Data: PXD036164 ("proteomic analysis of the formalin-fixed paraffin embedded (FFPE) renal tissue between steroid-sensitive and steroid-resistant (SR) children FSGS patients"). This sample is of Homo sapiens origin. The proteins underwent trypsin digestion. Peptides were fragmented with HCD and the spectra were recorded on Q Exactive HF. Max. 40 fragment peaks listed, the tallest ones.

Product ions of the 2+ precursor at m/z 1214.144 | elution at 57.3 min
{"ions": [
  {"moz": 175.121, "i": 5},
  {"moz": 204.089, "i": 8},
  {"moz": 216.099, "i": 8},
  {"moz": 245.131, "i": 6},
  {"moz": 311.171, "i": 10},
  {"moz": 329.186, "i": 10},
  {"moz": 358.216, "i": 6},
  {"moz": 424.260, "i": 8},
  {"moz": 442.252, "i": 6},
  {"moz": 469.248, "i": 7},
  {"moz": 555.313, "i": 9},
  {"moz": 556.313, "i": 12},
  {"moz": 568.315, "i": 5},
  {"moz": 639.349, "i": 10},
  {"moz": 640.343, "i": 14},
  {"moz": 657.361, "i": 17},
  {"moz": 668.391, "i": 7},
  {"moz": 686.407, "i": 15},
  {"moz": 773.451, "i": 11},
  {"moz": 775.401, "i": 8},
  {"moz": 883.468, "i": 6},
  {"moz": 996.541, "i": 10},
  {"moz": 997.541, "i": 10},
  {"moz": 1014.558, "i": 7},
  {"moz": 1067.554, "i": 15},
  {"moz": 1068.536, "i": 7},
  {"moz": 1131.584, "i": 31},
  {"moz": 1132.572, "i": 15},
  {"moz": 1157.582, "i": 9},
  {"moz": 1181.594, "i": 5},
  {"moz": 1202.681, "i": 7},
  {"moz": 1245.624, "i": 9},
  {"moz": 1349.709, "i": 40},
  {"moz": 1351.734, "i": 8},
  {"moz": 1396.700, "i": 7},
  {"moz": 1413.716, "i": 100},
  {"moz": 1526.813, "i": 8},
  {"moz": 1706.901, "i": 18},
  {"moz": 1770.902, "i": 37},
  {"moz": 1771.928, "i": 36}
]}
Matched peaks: 686.407 -> y6, 773.451 -> y7 +S, 1131.584 -> y10 +PNM[Oxidation], 1245.624 -> y11 +N, 1413.716 -> y13 +PA, 1526.813 -> y14 +I, 1770.902 -> y16 +PF, 329.186 -> b4, 556.313 -> b6 +LN, 657.361 -> b7 +T, 1014.558 -> b10 +PFI, 668.391 -> y6-H2O, 1349.709 -> y13-CH4SO, 1396.700 -> y13-NH3, 311.171 -> b4-H2O, 424.260 -> b5-H2O, 639.349 -> b7-H2O, 640.343 -> b7-NH3, 883.468 -> b9-H2O, 996.541 -> b10-H2O, 997.541 -> b10-NH3, 216.099 -> int(NT), 245.131 -> int(PF), 358.216 -> int(PFI)
What it could be:
  AVASLNTPFIPANPNM[Oxidation]SPLESIK | 90%
Mods: oxidation on M16; Chemical formula: C108H175N27O34S; Explained intensity: 70%; Bond coverage: 9 of 22; Protein: Bifunctional epoxide hydrolase 2 (EPHX2, P34913); Residues: 354-376; Species: Homo sapiens